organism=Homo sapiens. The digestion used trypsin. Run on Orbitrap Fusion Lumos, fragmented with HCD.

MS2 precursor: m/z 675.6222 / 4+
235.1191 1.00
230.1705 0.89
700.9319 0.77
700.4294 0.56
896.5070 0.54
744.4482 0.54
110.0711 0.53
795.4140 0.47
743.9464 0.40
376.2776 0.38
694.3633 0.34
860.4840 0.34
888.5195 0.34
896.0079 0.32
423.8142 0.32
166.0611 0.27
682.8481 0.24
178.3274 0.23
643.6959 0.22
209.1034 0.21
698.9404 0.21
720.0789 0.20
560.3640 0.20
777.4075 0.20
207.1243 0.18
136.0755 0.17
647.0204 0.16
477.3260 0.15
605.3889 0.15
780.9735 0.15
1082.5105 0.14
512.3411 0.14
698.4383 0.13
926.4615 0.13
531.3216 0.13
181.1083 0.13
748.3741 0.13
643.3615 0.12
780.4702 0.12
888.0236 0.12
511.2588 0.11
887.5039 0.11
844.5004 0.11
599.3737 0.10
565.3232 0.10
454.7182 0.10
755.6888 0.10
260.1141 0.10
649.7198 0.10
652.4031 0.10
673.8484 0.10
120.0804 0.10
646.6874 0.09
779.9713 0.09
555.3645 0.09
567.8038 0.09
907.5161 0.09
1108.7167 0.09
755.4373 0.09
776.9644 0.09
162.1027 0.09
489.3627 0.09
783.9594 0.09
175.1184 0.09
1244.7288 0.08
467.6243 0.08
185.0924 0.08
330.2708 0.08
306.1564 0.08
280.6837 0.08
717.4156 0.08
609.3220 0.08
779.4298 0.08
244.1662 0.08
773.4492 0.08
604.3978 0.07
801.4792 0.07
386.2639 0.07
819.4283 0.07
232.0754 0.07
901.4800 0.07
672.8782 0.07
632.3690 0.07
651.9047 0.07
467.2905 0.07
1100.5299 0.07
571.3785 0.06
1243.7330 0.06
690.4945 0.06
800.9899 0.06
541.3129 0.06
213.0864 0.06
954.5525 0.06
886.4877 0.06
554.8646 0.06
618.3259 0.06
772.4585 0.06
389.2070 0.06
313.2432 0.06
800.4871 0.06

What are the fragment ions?
376.2776: y1+ +K[+229.1629], 477.3260: y2+ +T, 605.3889: y3+ +Q, 888.5195: y5+ +PW, 651.9047: y7++ +GK[+229.1629], 700.4294: y8++ +P, 467.2905: y8+++, 743.9464: y9++ +S, 800.4871: y10++ +L, 565.3232: b3+ +[+229.1629]-SFT, 694.3633: b4+ +E, 795.4140: b5+ +T, 926.4615: b6+ +M, 1100.5299: b8+ +SS, 773.4492: y4-H2O+, 777.4075: b5-H2O+, 1082.5105: b8-H2O+, 512.3411: int PGK[+229.1629], 599.3737: int SPGK[+229.1629], 120.0804: immonium F, 230.1705: tag ion, 467.6243: y8+++ iso1, 652.4031: y7++ iso1, 700.9319: y8++ iso1, 744.4482: y9++ iso1, 800.9899: y10++ iso1

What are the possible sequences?
[+229.1629]-SFTETMSSLSPGK[+229.1629]PWQTK[+229.1629], 0.99

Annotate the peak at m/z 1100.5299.
The ion b8+ accounts for m/z 1100.5299: the first 8 residues (SFTETMSS), charge 1+.

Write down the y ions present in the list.
y1, y2, y3, y5, y7, y8, y9 and y10.

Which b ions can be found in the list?
b3, b4, b5, b6 and b8.

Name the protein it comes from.
MYG1 exonuclease (MYG1, Q9HB07), residues 111 to 128.